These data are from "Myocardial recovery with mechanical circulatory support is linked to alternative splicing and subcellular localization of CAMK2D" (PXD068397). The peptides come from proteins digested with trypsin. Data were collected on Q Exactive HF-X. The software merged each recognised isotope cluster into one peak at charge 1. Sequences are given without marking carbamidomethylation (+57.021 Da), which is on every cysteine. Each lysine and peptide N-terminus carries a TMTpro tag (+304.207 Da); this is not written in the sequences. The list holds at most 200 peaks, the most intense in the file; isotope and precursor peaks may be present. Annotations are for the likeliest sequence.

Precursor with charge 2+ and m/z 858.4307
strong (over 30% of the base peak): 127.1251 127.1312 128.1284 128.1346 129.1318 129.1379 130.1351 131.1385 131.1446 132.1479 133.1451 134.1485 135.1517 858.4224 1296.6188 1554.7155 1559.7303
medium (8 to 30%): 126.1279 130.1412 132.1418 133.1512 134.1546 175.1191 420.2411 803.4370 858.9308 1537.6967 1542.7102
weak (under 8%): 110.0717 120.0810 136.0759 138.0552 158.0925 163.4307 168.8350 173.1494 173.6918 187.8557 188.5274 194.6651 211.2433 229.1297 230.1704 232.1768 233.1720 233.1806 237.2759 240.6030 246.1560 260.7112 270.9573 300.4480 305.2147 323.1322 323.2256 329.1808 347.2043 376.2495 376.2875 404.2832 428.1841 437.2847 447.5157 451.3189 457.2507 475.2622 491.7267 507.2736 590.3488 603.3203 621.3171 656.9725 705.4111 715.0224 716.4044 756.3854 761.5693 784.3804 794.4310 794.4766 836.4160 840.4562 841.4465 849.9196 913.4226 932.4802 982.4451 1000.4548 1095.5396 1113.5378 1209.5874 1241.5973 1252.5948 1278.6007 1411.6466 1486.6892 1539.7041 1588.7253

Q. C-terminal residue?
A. Arginine, symbol R.

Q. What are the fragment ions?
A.
reporter ion: 126.1279
reporter ion: 127.1251
reporter ion: 127.1312
reporter ion: 128.1284
reporter ion: 128.1346
reporter ion: 129.1318
reporter ion: 129.1379
reporter ion: 130.1351
reporter ion: 130.1412
reporter ion: 131.1385
reporter ion: 131.1446
reporter ion: 132.1418
reporter ion: 132.1479
reporter ion: 133.1451
reporter ion: 133.1512
reporter ion: 134.1485
reporter ion: 134.1546
reporter ion: 135.1517
imm(Y): 136.0759
y1-NH3+: 158.0925
y1+: 175.1191
y2-NH3+: 229.1297
y2+: 246.1560
tag ion: 305.2147
int SIQ: 329.1808
y3+: 347.2043
b1+: 420.2411
y4-H2O+: 457.2507
y4+: 475.2622
b2+: 507.2736
y5+: 603.3203
b3+: 621.3171
y6+: 716.4044
a4+: 756.3854
b4+: 784.3804
y7+: 803.4370
precursor-NH3++: 849.9196
b5+: 913.4226
y8+: 932.4802
b6-H2O+: 982.4451
b6+: 1000.4548
y9+: 1095.5396
b7+: 1113.5378
y10+: 1209.5874
b8+: 1241.5973
y11-H2O+: 1278.6007
y11+: 1296.6188

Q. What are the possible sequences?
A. N(+0.98)SNYESIQQTAR (confidence 0.99)

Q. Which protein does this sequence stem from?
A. Protein phosphatase PTC7 homolog (PPTC7, Q8NI37), residues 243 to 254.

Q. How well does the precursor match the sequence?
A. The theoretical m/z is 858.4296, which gives an error of +1.3 ppm.